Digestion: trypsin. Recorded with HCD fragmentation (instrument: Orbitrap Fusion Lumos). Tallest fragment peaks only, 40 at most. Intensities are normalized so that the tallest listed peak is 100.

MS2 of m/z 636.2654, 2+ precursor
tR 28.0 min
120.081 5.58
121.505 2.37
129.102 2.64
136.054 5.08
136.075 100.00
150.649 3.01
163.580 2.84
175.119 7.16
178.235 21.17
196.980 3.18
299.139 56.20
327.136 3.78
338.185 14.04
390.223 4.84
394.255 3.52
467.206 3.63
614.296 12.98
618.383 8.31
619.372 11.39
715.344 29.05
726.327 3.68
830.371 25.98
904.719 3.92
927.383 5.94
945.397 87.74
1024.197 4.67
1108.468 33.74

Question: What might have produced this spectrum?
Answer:
1. YYDDTFEYR (99%)

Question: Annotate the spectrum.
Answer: 175.119 is y1, 338.185 is y2, 614.296 is y4, 715.344 is y5, 830.371 is y6, 945.397 is y7, 1108.468 is y8, 327.136 is b2, 927.383 is y7-H2O, 299.139 is a2, 120.081 is imm. F, 136.075 is imm. Y

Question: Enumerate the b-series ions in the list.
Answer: b2.

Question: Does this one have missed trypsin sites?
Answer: The peptide contains none.